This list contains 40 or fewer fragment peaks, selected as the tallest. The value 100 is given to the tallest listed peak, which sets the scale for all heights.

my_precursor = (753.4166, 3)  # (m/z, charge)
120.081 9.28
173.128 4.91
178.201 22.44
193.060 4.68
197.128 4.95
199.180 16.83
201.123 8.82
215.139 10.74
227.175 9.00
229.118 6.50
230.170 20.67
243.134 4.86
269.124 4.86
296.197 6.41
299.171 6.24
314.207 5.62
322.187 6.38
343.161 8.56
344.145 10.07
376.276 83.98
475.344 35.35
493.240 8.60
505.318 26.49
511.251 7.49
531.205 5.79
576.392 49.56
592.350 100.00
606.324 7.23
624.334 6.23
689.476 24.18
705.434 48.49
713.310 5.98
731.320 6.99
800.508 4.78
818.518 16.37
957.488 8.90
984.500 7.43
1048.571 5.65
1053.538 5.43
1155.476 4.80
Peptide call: ELGQTLIDGGILDDIISEK(+229.16) - 0.90
PTMs: a TMT 6/10/11-plex tag on K19
Share of listed intensity explained: 66%
Protein: Utrophin (Utrn, E9Q6R7)
Protein positions: 1292-1310
Taxon: Mus musculus
Order not shown by the fragments: E1-L2, G3-G10
Peak assignments: int. IS-CO at 173.128, int. LI-CO at 199.180, int. IS at 201.123, a2 at 215.139, int. LI at 227.175, int. ID at 229.118, intact tag at 230.170, b2 at 243.134, int. IIS-H2O at 296.197, int. LGQ at 299.171, int. IIS at 314.207, int. IDGG at 343.161, int. LDD at 344.145, y1 at 376.276, y2 at 505.318, b5-H2O at 511.251, y3 at 592.350, b6-H2O at 624.334, y4 at 705.434, y5-H2O at 800.508, y5 at 818.518, b10 at 984.500, y7 at 1048.571

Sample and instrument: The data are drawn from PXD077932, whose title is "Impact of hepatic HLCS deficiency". Sample: Mus musculus. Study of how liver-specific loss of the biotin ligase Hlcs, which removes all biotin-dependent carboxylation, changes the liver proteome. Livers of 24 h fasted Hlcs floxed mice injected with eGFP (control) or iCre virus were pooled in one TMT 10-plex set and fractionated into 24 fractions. Liver lysed in 8 M urea/TEAB, digested with LysC and trypsin, TMT 10-plex labelled, basic pH reverse-phase fractionation into 24 fractions, each run 2 h on Easy nLC 1200 with Orbitrap Fusion Lumos, HCD MS2. The sample: run type: fraction series; material: liver; genotype: Hlcs floxed; time: 24 h fasted; tmt mix: eGFP-injected control and iCre-injected Hlcs liver knockout; fraction: 15. Protein cleavage by trypsin. Fragment spectra were generated by HCD and measured on Orbitrap Fusion Lumos.